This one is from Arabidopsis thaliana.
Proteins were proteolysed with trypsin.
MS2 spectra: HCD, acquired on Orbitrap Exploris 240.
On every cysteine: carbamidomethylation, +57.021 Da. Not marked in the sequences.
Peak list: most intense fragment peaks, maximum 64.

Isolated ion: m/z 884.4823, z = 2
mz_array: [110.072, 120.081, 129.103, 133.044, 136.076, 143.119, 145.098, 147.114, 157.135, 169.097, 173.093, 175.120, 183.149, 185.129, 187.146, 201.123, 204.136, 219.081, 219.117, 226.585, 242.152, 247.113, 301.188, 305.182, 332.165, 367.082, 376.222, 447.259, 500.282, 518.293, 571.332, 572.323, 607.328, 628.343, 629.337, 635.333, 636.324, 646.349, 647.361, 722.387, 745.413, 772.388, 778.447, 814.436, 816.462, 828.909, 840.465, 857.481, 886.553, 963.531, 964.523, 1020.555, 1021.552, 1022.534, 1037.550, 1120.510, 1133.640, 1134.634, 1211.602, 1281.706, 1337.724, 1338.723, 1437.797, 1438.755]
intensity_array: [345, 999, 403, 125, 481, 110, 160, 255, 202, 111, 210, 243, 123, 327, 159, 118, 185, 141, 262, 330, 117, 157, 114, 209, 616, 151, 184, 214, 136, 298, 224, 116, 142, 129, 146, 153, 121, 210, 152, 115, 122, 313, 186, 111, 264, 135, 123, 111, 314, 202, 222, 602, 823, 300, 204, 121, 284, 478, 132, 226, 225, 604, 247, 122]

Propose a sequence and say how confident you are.
LAM[+15.9949]VGFLGFAVQAAATGK 99%

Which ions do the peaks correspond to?
y1 (147.114) | y2 (204.136) | y3 (305.182) | y4 (376.222) | y5 (447.259) | y6 (518.293) | y7 (646.349) | y8 (745.413) | y9 (816.462) | y10 (963.531) | y11 (1020.555) | y12 (1133.640) | y14 (1337.724) | b2 (185.129) | b3 (332.165) | b6 (635.333) | y1-H2O (129.103) | y6-H2O (500.282) | y7-H2O (628.343) | y7-NH3 (629.337) | a2 (157.135) | a6 (607.328) | imm. F (120.081)

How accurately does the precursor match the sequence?
The deviation from the calculated m/z of 884.4767 is +6.3 ppm.

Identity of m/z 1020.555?
What appears at m/z 1020.555 is y11, namely the last 11 residues (GFAVQAAATGK), charge 1+.

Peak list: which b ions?
b2, b3 and b6.